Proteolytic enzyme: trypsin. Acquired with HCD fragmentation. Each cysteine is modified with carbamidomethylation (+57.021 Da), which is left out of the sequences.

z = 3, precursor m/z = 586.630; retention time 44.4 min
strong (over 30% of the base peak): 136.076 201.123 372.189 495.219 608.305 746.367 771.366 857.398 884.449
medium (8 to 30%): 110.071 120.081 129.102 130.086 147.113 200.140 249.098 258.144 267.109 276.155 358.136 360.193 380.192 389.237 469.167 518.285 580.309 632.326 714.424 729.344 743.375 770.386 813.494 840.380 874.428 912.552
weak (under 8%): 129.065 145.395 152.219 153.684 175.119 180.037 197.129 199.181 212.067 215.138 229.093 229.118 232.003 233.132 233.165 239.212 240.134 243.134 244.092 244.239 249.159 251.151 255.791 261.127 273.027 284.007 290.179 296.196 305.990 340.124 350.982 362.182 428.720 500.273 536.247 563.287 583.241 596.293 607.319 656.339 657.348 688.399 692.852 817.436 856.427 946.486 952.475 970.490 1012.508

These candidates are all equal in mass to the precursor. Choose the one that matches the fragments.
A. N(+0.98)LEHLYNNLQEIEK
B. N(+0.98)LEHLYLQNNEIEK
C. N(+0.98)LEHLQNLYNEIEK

Answer: B

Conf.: confident, 99%
Fragment assignments:
- imm H, 110.071
- y1-H2O, 129.102
- y1-NH3, 130.086
- imm Y, 136.076
- y1, 147.113
- a2, 201.123
- internal-LE-CO, 215.138
- internal-NN, 229.093
- b2, 229.118
- internal-LE, 243.134
- internal-NE, 244.092
- internal-EH-H2O, 249.098
- internal-HL, 251.151
- y2-H2O, 258.144
- internal-EH, 267.109
- y2, 276.155
- internal-NNE-H2O, 340.124
- internal-NNE, 358.136
- internal-LEH-H2O, 362.182
- internal-LEH, 380.192
- y3, 389.237
- b4, 495.219
- y4-H2O, 500.273
- y4, 518.285
- a5, 580.309
- b5, 608.305
- y5, 632.326
- y6-NH3, 729.344
- a6, 743.375
- y6, 746.367
- b6, 771.366
- y7-NH3, 857.398
- y7, 874.428
- b7, 884.449
- y8-NH3, 970.490
- b8, 1012.508